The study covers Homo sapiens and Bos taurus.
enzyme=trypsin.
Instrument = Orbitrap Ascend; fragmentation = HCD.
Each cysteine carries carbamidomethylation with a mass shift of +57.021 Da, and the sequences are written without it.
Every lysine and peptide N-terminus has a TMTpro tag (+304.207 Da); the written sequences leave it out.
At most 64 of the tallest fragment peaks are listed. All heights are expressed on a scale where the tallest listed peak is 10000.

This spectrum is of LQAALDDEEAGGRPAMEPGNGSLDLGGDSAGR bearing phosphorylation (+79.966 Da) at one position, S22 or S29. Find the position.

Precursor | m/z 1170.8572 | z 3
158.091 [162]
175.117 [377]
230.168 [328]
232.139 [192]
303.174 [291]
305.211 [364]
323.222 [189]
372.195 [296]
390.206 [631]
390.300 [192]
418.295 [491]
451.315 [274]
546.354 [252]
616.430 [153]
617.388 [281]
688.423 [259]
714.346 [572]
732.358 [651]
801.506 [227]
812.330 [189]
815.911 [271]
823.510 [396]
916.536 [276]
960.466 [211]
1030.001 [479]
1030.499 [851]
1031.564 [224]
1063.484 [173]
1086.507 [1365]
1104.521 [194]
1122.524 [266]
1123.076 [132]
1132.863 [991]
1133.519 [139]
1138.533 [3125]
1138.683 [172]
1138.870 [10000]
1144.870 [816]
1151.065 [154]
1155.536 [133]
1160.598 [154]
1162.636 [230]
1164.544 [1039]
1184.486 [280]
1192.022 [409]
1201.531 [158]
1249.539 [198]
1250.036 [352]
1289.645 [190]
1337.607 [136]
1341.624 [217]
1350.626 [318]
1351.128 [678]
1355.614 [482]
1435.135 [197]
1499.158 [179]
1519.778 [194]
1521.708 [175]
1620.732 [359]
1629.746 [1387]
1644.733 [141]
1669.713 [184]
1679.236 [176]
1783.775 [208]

It sits on S22: LQAALDDEEAGGRPAMEPGNGS(+79.97)LDLGGDSAGR. There is a fit between y4+ at 390.206, y8+ at 732.358 and y10+ at 960.466 and S22, and none between y4+ at 390.206, y8+ at 732.358 and y10+ at 960.466 and S29.

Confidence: 0.98
Peak labels: y1-NH3+ (158.091), y1+ (175.117), y2+ (232.139), y3+ (303.174), cleaved tag (305.211), y4-H2O+ (372.195), y4+ (390.206), a1+ (390.300), b1+ (418.295), b2+ (546.354), b3+ (617.388), b4+ (688.423), y8-H2O+ (714.346), y8+ (732.358), b5+ (801.506), b13++ (815.911), b6+ (916.536), y10+ (960.466), b17++ (1030.001), b17++ iso1 (1030.499), b7+ (1031.564), y12-H3PO4+ (1086.507), b20-NH3++ (1155.536), b8+ (1160.598), y12+ (1184.486), b9+ (1289.645)